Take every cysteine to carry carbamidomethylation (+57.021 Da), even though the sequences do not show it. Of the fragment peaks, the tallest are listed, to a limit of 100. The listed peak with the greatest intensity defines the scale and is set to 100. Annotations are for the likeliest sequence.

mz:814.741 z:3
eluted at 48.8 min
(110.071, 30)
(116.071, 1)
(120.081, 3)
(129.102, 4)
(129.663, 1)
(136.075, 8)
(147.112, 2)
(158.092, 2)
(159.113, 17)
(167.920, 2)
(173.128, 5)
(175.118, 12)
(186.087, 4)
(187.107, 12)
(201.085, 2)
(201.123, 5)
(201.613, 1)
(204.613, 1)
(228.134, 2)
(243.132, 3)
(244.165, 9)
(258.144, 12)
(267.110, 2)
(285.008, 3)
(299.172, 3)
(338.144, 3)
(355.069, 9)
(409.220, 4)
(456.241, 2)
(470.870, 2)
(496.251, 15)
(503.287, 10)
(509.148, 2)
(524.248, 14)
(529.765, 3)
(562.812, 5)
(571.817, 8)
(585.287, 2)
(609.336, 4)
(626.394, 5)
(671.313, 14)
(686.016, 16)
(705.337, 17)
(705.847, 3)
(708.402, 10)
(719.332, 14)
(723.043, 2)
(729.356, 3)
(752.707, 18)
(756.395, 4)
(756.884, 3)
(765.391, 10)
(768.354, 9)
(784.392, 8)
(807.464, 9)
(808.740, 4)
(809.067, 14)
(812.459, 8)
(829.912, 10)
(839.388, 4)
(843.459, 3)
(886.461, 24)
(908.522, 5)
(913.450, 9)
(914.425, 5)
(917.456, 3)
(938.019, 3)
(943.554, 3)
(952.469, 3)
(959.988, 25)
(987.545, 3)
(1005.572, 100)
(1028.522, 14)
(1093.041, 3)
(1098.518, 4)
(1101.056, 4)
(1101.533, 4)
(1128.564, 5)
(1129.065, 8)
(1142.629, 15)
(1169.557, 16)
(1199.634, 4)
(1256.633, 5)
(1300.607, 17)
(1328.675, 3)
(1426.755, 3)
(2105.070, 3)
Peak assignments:
- y1, 175.118
- y3, 409.220
- y4, 496.251
- y5, 609.336
- y6, 708.402
- y7, 807.464
- y8, 908.522
- y9, 1005.572
- y9++, 503.287
- y10, 1142.629
- y10++, 571.817
- y13++, 765.391
- y14++, 829.912
- y15++, 886.461
- y16++, 959.988
- y17++, 1028.522
- y18++, 1093.041
- y19++, 1128.564
- y19+++, 752.707
- b2, 187.107
- b3, 258.144
- b5, 524.248
- b6, 671.313
- b7, 784.392
- b8, 913.450
- b10, 1169.557
- b10++, 585.287
- b11, 1300.607
- b12++, 719.332
- b16++, 917.456
- b19, 2105.070
- y1-NH3, 158.092
- y9-H2O, 987.545
- y10-H2O++, 562.812
- y11-NH3, 1256.633
- y13-H2O++, 756.395
- y13-NH3++, 756.884
- a2, 159.113
- parent-H2O+++, 808.740
- parent-NH3+++, 809.067
- int TV-CO, 173.128
- int AE, 201.085
- int TV, 201.123
- int LE, 243.132
- int EH, 267.110
- int AEH, 338.144
- H immonium, 110.071
- F immonium, 120.081
- Y immonium, 136.075
- y19++ 13C, 1129.065
Top hit: SVAEHFLEQQMHPTVVISAYR
ID confidence: 0.90
Modifications: none; Elemental formula: C109H168N30O32S; Theoretical neutral mass: 2441.2162 Da; Matched intensity: 78%; Bonds covered: 18 of 20; Observed mass: 2441.201 Da

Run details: The sample derives from Homo sapiens. Peptides were fragmented with HCD.